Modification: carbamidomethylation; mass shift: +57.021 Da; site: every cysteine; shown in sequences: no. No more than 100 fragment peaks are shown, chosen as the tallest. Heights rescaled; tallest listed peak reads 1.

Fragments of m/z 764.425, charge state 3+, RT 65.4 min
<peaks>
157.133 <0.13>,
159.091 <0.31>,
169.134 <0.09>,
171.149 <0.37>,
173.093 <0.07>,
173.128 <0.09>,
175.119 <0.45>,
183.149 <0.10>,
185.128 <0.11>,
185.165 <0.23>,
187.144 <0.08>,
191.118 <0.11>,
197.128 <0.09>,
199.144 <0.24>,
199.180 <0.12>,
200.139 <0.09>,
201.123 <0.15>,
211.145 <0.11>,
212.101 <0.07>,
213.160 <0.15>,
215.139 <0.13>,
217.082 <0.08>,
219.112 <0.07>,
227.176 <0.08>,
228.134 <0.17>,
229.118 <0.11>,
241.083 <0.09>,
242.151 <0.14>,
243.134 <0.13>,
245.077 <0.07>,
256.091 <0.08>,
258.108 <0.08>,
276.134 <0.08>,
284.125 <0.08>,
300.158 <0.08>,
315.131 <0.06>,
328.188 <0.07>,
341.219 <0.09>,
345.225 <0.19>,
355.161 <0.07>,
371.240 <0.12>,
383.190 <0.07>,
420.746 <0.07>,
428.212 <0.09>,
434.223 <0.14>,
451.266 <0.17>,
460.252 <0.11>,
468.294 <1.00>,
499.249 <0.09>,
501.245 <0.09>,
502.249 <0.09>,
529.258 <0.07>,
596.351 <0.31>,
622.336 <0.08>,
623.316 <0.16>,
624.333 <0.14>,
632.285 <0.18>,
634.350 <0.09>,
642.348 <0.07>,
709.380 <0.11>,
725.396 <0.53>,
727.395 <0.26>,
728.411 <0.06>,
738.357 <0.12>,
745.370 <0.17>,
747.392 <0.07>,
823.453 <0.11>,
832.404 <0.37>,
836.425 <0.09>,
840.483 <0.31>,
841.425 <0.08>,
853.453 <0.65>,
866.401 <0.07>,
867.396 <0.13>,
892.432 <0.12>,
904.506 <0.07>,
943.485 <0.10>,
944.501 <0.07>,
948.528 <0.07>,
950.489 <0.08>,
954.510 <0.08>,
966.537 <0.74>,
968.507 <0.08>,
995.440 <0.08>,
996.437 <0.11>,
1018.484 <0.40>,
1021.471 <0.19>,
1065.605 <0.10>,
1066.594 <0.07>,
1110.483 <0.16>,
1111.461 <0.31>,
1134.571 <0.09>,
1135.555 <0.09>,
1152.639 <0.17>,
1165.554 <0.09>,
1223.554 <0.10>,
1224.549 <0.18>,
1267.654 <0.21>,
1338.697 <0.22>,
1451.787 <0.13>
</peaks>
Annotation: y1 = 175.119, y3 = 371.240, y4 = 468.294, y5 = 596.351, y6 = 725.396, y7 = 853.453, y8 = 966.537, y9 = 1065.605, y10 = 1152.639, y11 = 1267.654, y12 = 1338.697, y13 = 1451.787, b2 = 199.144, b3 = 328.188, b7 = 727.395, b8 = 840.483, y4-NH3 = 451.266, y7-NH3 = 836.425, y8-H2O = 948.528, b8-NH3 = 823.453, a2 = 171.149, internal LA-CO = 157.133, internal PV-CO = 169.134, internal AT = 173.093, internal LA = 185.128, internal VL-CO = 185.165, internal TL-CO = 187.144, internal PV = 197.128, internal IL-CO = 199.180, internal LN-CO = 200.139, internal VE-CO = 201.123, internal VL = 213.160, internal TL = 215.139, internal IL = 227.176, internal LN = 228.134, internal VE = 229.118, internal LQ = 242.151, internal QE = 258.108, internal VEA = 300.158, internal LNI = 341.219, internal EQP = 355.161, internal LQEQ = 499.249
Best match: VVEATLNILADSVLQEQPPVR (prob. 0.99)
Elemental formula: C101H171N27O33
Theoretical neutral mass: 2290.2533 Da
Matched intensity: 56%
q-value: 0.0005
Precursor neutral mass: 2290.253 Da

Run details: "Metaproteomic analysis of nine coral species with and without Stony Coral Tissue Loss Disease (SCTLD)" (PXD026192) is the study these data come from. Peptides were produced with trypsin as the protease. Tandem mass spectra were obtained on Orbitrap Fusion Lumos.